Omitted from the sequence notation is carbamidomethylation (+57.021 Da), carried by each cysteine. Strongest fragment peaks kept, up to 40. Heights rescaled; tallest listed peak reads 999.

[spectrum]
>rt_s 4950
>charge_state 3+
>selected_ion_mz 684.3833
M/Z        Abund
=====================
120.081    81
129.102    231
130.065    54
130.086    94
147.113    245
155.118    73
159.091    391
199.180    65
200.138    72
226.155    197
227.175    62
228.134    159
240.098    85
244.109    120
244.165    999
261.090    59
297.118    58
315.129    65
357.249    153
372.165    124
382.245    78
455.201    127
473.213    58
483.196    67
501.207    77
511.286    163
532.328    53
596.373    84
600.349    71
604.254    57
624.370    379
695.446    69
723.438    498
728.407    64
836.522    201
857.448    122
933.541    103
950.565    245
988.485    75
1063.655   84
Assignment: [Delta:H(2)C(2)]-KAGVEIVLNLMEQGWIPK, 45%
Assignments: 147.113 (y1), 244.165 (y2), 357.249 (y3), 600.349 (y5), 728.407 (y6), 857.448 (y7), 988.485 (y8), 155.118 (b1), 226.155 (b2), 382.245 (b4), 511.286 (b5), 624.370 (b6), 723.438 (b7), 836.522 (b8), 950.565 (b9), 1063.655 (b10), 532.328 (b10²⁺), 129.102 (y1-H2O), 130.086 (y1-NH3), 933.541 (b9-NH3), 596.373 (a6), 695.446 (a7), 200.138 (int LN-CO), 228.134 (int LN), 244.109 (int GW), 261.090 (int ME), 297.118 (int EQG-H2O), 315.129 (int EQG), 372.165 (int QGW), 501.207 (int EQGW), 159.091 (immonium W)

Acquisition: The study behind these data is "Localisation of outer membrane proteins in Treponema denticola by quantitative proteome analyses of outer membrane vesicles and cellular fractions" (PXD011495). Sample origin: Treponema denticola ATCC 35405. Label-free proteomics of Treponema denticola outer membrane vesicles and cellular fractions to localise outer membrane proteins and lipoproteins. Whole cell samples are compared with other fractions across replicates. Sample details: strain: ATCC 35405. Cleaved with trypsin. Spectrometer: Q Exactive.